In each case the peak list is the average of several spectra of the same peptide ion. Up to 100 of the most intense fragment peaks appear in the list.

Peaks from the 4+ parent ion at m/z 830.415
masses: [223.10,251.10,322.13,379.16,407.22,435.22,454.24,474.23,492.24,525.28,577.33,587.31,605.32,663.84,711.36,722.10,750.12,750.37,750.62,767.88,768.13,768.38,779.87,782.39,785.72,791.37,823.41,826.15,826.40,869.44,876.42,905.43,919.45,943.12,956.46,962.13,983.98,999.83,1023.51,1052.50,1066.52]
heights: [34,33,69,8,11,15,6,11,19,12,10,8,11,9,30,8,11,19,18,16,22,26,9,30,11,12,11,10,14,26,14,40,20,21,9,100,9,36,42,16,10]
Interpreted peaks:
y4 454.24
y5 525.28
y6 711.36
y7 782.39
y8 919.45
y9 1066.52
y11^2+ 663.84
y16^2+ 869.44
y18^2+ 983.98
y19^2+ 1052.50
y23^3+ 876.42
y24^3+ 905.43
y25^3+ 943.12
y26^3+ 962.13
y27^3+ 999.83
y27^4+ 750.12
y28^3+ 1023.51
y28^4+ 767.88
b2 251.10
b3 322.13
b4 435.22
b5 492.24
b6 605.32
b14^2+ 791.37
b5-H2O 474.23
b6-H2O 587.31
a2 223.10
a4 407.22
a6 577.33
p-NH3^4+ 826.15
y27^4+ 13C 750.37
y27^4+ 13C2 750.62
y28^4+ 13C 768.13
y28^4+ 13C2 768.38
p-NH3^4+ 13C 826.40
Interpretation: SYALGLSC[Carbamidomethyl]IHIHNDPTAAALFFHAWAAAHR (confidence 99%)
Molecular formula: C152H220N44O39S
Monoisotopic mass: 3317.6305 Da
Backbone bonds with an ion: 16 of 29
Residues whose order the peaks leave open: S1-Y2, C8-I11, N13-D14, P15-A19, L20-F21, A27-R30

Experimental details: The sample comes from Zea mays. Fragmentation by CID.